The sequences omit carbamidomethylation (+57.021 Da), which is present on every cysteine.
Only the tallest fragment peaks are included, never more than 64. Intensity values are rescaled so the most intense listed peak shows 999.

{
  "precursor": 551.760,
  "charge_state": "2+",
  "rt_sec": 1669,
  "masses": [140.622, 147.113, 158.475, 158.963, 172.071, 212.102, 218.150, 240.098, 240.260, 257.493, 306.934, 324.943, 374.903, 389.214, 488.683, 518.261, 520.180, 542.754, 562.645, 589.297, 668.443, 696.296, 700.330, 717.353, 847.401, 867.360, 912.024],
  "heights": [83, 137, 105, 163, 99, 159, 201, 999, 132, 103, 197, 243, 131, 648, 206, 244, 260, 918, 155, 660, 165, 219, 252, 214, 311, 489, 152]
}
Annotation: 147.113: y1; 218.150: y2; 389.214: y4; 518.261: y5; 589.297: y6; 717.353: y7; 700.330: y7-NH3; 240.098: b2-NH3; 696.296: b6-H2O; 867.360: b8-H2O; 542.754: precursor-H2O²⁺; 172.071: GN internal
Candidate: QQEQAEGNAK
Estimated confidence: confident, 99%
Modifications: none; Calculated mass: 1101.5051 Da; Bond coverage: 6 of 9; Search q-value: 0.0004; Protein's organism: Bdellovibrio bacteriovorus; Neutral mass: 1101.505 Da

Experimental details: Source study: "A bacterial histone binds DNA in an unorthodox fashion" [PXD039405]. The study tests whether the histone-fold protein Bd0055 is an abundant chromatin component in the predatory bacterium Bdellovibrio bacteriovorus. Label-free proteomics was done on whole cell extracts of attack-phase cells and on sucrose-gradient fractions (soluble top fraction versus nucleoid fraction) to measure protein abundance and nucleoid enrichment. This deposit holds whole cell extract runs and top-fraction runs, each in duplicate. Conditions of this sample: organism: Bdellovibrio bacteriovorus; material: cells; extract: whole cell extract; method: Q Exactive, HCD, 120 min gradient. The enzyme used for digestion was trypsin. Peptide fragmentation: HCD.